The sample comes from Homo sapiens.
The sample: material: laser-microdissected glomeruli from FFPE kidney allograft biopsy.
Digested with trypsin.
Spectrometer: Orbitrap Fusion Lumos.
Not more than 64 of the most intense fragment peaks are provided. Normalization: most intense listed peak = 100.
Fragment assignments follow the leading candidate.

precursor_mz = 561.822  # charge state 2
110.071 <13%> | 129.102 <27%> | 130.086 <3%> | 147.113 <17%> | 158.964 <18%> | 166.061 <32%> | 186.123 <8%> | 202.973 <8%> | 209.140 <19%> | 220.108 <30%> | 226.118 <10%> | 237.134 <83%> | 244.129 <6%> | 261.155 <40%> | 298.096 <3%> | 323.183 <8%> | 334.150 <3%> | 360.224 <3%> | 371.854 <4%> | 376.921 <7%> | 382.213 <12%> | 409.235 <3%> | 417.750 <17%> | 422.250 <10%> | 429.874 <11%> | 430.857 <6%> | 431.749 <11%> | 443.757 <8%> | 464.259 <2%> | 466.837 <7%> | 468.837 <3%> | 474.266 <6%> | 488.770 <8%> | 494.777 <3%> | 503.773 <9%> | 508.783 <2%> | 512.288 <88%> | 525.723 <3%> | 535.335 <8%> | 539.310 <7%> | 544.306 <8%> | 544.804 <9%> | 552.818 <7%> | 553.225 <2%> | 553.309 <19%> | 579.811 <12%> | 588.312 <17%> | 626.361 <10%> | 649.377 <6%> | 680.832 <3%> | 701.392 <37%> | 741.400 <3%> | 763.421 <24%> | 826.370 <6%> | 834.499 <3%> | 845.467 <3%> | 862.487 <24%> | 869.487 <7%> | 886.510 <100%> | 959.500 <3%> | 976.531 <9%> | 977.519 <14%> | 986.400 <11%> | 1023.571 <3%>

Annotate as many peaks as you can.
mz,ion
147.113,y1 +K
261.155,y2 +N
360.224,y3 +V
474.266,y4 +N
588.312,y5 +N
701.392,y6 +I
886.510,y7 +K[+57.0215]
443.757,y7^2
1023.571,y8 +H
512.288,y8^2
237.134,b2 +VH
422.250,b3 +K[+57.0215]
535.335,b4 +I
649.377,b5 +N
763.421,b6 +N
382.213,b6^2
862.487,b7 +V
431.749,b7^2
976.531,b8 +N
488.770,b8^2
129.102,y1-H2O
130.086,y1-NH3
244.129,y2-NH3
869.487,y7-NH3
503.773,y8-NH3^2
845.467,b7-NH3
959.500,b8-NH3
209.140,a2
834.499,a7
552.818,p-H2O^2
553.309,p-NH3^2
323.183,int. HK[+57.0215]
110.071,immonium H

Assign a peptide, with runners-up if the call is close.
VHK[+57.0215]INNVNK
Probability correct: 90%

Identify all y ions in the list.
y1, y2, y3, y4, y5, y6, y7 and y8.